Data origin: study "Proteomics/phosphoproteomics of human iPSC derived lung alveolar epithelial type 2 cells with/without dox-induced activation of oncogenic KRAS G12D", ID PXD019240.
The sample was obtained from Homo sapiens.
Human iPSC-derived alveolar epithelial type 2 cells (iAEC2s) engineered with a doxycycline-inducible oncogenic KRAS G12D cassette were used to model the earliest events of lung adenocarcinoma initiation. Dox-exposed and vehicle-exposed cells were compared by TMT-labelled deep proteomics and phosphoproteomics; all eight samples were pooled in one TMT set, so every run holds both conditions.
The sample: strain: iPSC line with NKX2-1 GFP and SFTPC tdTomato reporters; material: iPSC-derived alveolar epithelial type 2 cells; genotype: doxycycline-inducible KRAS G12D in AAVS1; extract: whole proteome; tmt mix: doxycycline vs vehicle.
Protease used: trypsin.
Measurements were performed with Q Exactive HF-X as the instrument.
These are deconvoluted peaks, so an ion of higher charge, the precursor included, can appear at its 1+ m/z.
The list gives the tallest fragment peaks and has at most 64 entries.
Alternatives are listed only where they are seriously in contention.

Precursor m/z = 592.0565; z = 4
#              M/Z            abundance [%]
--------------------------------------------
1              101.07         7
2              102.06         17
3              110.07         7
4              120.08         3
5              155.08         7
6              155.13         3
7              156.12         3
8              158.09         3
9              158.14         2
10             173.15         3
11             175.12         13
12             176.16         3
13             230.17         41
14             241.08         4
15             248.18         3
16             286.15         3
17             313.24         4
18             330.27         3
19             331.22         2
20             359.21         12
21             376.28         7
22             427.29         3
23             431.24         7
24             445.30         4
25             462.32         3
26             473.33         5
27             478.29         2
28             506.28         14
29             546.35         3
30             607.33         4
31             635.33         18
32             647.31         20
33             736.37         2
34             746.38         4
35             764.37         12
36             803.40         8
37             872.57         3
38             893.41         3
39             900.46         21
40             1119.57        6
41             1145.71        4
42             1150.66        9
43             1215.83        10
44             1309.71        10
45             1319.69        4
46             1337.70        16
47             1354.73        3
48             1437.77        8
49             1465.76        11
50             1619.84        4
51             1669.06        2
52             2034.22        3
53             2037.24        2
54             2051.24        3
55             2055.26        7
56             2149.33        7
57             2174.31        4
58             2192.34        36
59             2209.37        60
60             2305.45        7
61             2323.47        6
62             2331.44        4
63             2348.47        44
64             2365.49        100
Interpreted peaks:
230.17  cleaved tag
900.46  y8
647.31  y5
635.33  b3
102.06  imm E
1337.70  b7
506.28  b2
175.12  y1
764.37  b4
359.21  b1
1465.76  b8
1309.71  a7
803.40  y7
1437.77  a8
431.24  y3
101.07  imm Q
746.38  y6
1319.69  b7-H2O
1619.84  b10
607.33  a3
893.41  b5
120.08  imm F
158.09  y1-NH3
286.15  y2-NH3
331.22  a1
478.29  a2
736.37  a4
Suggested sequence: [+229.1629]-EFEEESK[+229.1629]QPGVSEQQR
Certainty: 99%
Mods: a TMT 6/10/11-plex tag on the N-terminus and a TMT 6/10/11-plex tag on K7 | Chemical formula: C95[13C]8H163N25[15N]2O36 | Precursor error: +0.2 ppm | Share of listed intensity explained: 41% | Backbone bonds with an ion: 12 of 15 | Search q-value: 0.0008 | Protein match: Metastasis-associated protein MTA2 (MTA2, O94776)